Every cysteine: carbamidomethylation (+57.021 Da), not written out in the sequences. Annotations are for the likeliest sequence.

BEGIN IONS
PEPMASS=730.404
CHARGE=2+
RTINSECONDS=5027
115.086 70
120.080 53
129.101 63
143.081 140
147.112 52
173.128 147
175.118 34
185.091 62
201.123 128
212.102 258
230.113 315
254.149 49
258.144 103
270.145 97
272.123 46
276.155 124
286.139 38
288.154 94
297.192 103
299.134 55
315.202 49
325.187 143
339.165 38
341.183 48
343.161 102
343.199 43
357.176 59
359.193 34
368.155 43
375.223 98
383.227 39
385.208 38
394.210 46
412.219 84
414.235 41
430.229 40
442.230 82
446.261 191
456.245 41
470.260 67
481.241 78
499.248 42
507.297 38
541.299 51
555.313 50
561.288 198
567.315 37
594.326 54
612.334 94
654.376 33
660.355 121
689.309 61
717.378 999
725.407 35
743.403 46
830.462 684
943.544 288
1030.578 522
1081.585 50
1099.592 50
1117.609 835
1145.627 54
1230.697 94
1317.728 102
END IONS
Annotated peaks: y1 at 147.112, y2 at 276.155, y3 at 375.223, y4 at 446.261, y5 at 561.288, y6 at 660.355, y7 at 717.378, y7(2+) at 359.193, y8 at 830.462, y9 at 943.544, y10 at 1030.578, y11 at 1117.609, y12 at 1230.697, y13 at 1317.728, b2 at 143.081, b3 at 230.113, b4 at 343.199, b5 at 430.229, y1-18 at 129.101, y2-18 at 258.144, y11-18 at 1099.592, b3-18 at 212.102, b4-18 at 325.187, b5-18 at 412.219, b6-18 at 499.248, b7-18 at 612.334, a2 at 115.086, a4 at 315.202, internal SL-28 at 173.128, internal SL at 201.123, internal SLS-18 at 270.145, internal GVD at 272.123, internal VDA at 286.139, internal SLS at 288.154, internal GVDA at 343.161, internal LGVD at 385.208
Peptide candidates: {"AASLSSLLGVDAVEK": "99%"}
PTMs: none | Formula: C63H110N16O23 | Monoisotopic mass: 1458.7930 Da | Bonds covered: 13 of 14 | Organism: Toxoplasma gondii | Residues whose order the peaks leave open: none

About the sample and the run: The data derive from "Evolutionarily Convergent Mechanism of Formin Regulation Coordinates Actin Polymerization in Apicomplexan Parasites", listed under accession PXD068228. The biological source of the sample is Toxoplasma gondii ME49. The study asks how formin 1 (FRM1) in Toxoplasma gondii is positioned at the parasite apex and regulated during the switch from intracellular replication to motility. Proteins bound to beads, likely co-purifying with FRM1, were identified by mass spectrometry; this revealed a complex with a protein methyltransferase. Recorded for this sample: strain: ME49; extract: in-gel tryptic digest. Proteins were subjected to digestion with trypsin. The instrument in this experiment was Orbitrap Eclipse.